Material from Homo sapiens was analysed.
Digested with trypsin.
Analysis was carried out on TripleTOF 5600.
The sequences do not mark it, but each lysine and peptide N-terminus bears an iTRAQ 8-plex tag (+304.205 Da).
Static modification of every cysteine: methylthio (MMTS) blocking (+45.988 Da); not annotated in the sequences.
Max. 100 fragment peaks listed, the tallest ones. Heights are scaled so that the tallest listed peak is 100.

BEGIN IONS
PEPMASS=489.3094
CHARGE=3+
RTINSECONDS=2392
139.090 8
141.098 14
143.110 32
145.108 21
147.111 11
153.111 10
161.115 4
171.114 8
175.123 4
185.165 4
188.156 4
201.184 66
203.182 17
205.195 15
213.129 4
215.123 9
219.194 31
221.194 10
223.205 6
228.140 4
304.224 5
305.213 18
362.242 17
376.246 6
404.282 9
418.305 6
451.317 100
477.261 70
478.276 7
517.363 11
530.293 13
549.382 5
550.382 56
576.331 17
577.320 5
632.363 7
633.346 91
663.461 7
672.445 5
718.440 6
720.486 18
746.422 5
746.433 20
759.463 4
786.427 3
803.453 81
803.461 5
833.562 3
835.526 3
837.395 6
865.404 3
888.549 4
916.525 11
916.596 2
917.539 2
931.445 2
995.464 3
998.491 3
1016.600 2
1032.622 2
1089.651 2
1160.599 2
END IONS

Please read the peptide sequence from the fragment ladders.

Neutral precursor mass: 1464.906 Da, from m/z 489.3094 at charge 3+.

y series, C-terminal residue first, counted from water plus a proton (19.018):
y1 451.317: +432.299 = K(+304.21)
y2 550.382: +99.065 = V
y3 663.461: +113.079 = L/I
y4 720.486: +57.025 = G
y5 833.562: +113.076 = L/I
Delta (MH+ - last y): 632.35 = unidentified residues

With a proton (1.007) as the starting point, the b ladder from the N-terminus reads:
b2 477.261: +476.254 = possibly D + G, after taking off the terminal +304.21 (order not shown)
b3 576.331: +99.070 = V
b4 633.346: +57.015 = G
b5 746.433: +113.087 = L/I
b6 803.453: +57.020 = G
b7 916.525: +113.072 = L/I
From the last b ion to the whole peptide (MH+, less water): 531.38 = possibly K(+304.21) + V (order not shown)

Reading, N- to C-terminus: [gap 476.254]VGLGLVK (unresolved stretches are given as masses). L stands for leucine or isoleucine, which have the same mass.

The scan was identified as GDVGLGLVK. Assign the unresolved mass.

476.254: [iTRAQ8plex]-GD, 476.254 by calculation
Total: 1464.913 Da calculated, 1464.906 Da from the precursor.

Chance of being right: 0.99
Fragment assignments:
305.213: intact tag
451.317: y1
477.261: b2
550.382: y2
576.331: b3
633.346: b4
663.461: y3
720.486: y4
746.433: b5
803.453: b6
833.562: y5
916.525: b7